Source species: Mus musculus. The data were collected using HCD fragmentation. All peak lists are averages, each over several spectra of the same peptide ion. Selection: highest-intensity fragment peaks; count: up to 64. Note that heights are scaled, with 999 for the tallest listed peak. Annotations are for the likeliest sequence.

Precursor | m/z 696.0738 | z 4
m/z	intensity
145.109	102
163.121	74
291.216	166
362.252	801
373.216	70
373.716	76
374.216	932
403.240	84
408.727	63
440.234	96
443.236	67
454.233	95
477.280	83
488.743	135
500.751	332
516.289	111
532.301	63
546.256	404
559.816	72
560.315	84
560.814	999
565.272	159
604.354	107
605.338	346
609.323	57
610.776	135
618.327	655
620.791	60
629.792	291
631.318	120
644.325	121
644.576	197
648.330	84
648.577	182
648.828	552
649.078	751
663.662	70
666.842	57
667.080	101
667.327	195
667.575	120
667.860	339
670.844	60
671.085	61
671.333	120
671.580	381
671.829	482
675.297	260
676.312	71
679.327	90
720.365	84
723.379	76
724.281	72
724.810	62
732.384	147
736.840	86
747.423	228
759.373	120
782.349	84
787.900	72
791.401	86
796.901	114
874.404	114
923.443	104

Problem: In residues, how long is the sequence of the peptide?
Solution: Peptide length = 21 residues.

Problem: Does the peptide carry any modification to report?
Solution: Reportable modification: yes; an iTRAQ 4-plex tag on the N-terminus, an iTRAQ 4-plex tag on K1, carbamidomethylation on C6, phosphorylation on S7, an iTRAQ 4-plex tag on K14 and an iTRAQ 4-plex tag on K21.

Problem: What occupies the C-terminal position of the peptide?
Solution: K (lysine).

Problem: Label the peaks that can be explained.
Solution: y1 = 291.216, y2 = 362.252, y3 = 477.280, y5 = 605.338, y6 = 720.365, y7 = 791.401, y8²⁺ = 532.301, y9²⁺ = 560.814, y10²⁺ = 618.327, y11²⁺ = 667.860, y12²⁺ = 732.384, y13²⁺ = 796.901, b5 = 747.423, b5²⁺ = 374.216, b6²⁺ = 454.233, b10²⁺ = 724.281, y10-H2O²⁺ = 609.323, y12-H2O²⁺ = 723.379, y13-H2O²⁺ = 787.900, b7-H3PO4²⁺ = 488.743, b8-H3PO4²⁺ = 546.256, b9-H3PO4²⁺ = 610.776, b10-H3PO4²⁺ = 675.297, b12-H3PO4²⁺ = 782.349, precursor-H3PO4⁴⁺ = 671.580, int DGK(+144.10)A = 516.289, intact tag = 145.109, precursor-H3PO4⁴⁺ iso1 = 671.829

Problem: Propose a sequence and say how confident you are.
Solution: (+144.10)-K(+144.10)GTGDC(+57.02)S(+79.97)DEEVDGK(+144.10)ADGADAK(+144.10)
Estimated probability: 99%
Lower-ranked matches: -

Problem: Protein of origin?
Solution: Myosin-9 (Myh9, Q8VDD5), residues 1937 to 1957.

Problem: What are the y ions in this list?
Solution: y1, y2, y3, y5, y6, y7, y8, y9, y10, y11, y12 and y13.

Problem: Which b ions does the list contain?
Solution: b5, b6 and b10.